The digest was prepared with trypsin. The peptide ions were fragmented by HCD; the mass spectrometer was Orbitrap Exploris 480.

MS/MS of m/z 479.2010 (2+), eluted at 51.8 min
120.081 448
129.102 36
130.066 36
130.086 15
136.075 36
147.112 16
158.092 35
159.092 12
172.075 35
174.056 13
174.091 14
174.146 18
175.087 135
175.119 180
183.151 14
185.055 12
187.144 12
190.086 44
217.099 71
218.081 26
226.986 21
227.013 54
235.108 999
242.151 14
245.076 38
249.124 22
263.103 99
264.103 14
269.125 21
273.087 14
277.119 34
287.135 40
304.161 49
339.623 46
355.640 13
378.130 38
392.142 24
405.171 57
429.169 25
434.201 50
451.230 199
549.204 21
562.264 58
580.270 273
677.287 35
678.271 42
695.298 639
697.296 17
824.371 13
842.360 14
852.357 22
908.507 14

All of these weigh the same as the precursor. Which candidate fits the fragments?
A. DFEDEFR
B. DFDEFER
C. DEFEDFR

(B)
b and y ions matched to peaks: 6 for A, 8 for B and 4 for C.

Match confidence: secure, 99%
Marked peaks: 120.081 = immonium F, 158.092 = y1-NH3, 175.119 = y1, 235.108 = a2, 245.076 = int(DE), 249.124 = int(EF-CO), 263.103 = b2, 277.119 = int(EF), 287.135 = y2-NH3, 304.161 = y2, 378.130 = b3, 392.142 = int(FDE), 434.201 = y3-NH3, 451.230 = y3, 562.264 = y4-H2O, 580.270 = y4, 677.287 = y5-H2O, 678.271 = y5-NH3, 695.298 = y5, 842.360 = y6